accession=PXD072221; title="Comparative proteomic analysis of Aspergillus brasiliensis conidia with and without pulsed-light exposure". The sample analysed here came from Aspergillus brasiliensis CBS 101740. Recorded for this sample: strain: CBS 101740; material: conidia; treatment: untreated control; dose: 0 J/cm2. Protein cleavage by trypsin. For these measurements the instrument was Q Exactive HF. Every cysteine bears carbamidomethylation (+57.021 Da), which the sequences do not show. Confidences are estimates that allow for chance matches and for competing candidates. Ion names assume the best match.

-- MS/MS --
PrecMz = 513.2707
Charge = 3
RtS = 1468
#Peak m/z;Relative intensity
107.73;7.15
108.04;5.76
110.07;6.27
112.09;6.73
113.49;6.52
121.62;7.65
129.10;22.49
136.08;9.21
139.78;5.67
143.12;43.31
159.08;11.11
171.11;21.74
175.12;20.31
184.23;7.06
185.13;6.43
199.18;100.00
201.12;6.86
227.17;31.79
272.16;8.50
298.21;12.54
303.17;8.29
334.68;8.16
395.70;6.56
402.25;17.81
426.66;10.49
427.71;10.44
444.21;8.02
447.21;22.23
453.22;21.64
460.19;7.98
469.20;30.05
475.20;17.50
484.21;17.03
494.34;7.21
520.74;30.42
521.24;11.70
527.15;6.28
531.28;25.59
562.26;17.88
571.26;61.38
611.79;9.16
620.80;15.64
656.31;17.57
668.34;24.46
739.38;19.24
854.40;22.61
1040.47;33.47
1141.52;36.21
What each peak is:
y1 175.12
y2 303.17
y3 402.25
y4 531.28
y5 668.34
y5 2+ 334.68
y6 739.38
y7 854.40
y7 2+ 427.71
y9 1040.47
y9 2+ 520.74
y10 1141.52
y10 2+ 571.26
y11 2+ 620.80
y12 2+ 656.31
b2 227.17
b3 298.21
y10-H2O 2+ 562.26
y11-H2O 2+ 611.79
a2 199.18
internal-AV-CO 143.12
internal-TG 159.08
internal-AV 171.11
internal-IA 185.13
internal-VT 201.12
internal-AVT 272.16
immonium H 110.07
immonium R-NH3 112.09
Call: IIAVTGEDAHEVQR
ID confidence: 99%
Chemical formula: C65H108N20O23 | Precursor mass error: +0.4 ppm | Explained intensity: 73% | Cleavages seen: 11 of 13 | Taxon: Aspergillus brasiliensis | Measured neutral mass: 1536.790 Da | Residues whose order the peaks leave open: G6-E7